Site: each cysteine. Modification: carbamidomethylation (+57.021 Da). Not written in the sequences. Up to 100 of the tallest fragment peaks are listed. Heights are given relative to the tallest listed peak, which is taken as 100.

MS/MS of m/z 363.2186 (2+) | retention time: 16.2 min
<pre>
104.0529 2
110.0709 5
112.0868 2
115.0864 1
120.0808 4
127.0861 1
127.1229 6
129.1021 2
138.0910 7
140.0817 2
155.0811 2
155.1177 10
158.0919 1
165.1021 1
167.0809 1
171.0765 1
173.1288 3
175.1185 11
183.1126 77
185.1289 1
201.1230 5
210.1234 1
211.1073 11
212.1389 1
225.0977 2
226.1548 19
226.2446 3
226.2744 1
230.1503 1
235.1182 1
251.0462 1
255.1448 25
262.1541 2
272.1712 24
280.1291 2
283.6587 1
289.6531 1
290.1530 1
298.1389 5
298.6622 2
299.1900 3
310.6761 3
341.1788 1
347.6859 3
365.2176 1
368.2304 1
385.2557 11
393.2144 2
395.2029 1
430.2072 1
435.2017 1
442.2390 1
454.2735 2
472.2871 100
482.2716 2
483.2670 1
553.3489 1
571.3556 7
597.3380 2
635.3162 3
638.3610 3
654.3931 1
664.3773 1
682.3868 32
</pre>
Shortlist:
- PGSVLPR [likely, 65%]
- PVGSLPR [long shot, 20%]
The evidence is split between these peptides.
Peaks accounted for (first sequence): 255.14 y2-NH3+; 272.17 y2+; 385.26 y3+; 175.12 y1+; 571.36 y5+; 155.08 b2+; 112.09 Imm-R-NH3; 158.09 y1-NH3+; 341.18 b4+; 127.09 a2+; 553.35 y5-H2O+; 368.23 y3-NH3+

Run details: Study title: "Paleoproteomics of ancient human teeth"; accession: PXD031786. Source organism: Homo sapiens. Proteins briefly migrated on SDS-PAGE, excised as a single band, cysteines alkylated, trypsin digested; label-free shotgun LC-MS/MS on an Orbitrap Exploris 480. Experimental condition: material: ancient tooth. Enzymatic digestion was performed using trypsin. The instrument in this experiment was Orbitrap Exploris 480.